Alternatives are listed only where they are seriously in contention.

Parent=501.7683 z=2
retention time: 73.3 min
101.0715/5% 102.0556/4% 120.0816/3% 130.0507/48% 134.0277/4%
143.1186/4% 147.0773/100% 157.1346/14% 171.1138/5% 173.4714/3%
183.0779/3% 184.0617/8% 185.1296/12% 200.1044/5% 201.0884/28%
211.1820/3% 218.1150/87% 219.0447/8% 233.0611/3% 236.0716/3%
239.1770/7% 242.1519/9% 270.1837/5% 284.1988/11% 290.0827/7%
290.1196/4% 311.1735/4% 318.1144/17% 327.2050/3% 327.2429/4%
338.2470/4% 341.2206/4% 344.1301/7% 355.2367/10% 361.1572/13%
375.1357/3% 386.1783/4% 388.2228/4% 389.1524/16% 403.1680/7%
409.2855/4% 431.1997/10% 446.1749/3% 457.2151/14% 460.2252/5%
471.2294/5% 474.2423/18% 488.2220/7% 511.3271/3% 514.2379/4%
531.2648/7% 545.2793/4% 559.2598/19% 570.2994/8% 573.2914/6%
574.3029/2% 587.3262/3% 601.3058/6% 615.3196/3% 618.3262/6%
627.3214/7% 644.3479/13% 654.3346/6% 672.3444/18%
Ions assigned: 147.0773 is y1, 218.1150 is y2, 388.2228 is y4, 185.1296 is b2, 403.1680 is b4, 615.3196 is b6, 672.3444 is b7, 130.0507 is y1-NH3, 200.1044 is y2-H2O, 201.0884 is y2-NH3, 654.3346 is b7-H2O, 157.1346 is a2, 587.3262 is a6, 644.3479 is a7, 143.1186 is internal IG-CO, 171.1138 is internal IG, 219.0447 is internal C[+58.0055]G, 233.0611 is internal AC[+58.0055], 242.1519 is internal GIA, 270.1837 is internal GVI, 284.1988 is internal IGI, 290.0827 is internal AC[+58.0055]G, 318.1144 is internal C[+58.0055]GV, 327.2050 is internal GVIG, 355.2367 is internal IGIA, 389.1524 is internal AC[+58.0055]GV, 431.1997 is internal C[+58.0055]GVI, 101.0715 is Imm-Q
Candidate: LAC[+58.0055]GVIGIAQ
Probability: 99%
Competing matches: none
Modified residues: carboxymethylation on C3
Elemental formula: C43H75N11O14S
Error: +0.5 ppm
Explained intensity: 68%
Bonds covered: 6 of 9
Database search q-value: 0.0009

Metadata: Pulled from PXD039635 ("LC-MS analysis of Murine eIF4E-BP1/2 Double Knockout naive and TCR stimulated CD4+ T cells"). The sample was sourced from Mus musculus. Sample conditions: material: CD4+ T cells. The proteins had been digested by trypsin. Instrument used: Orbitrap Fusion.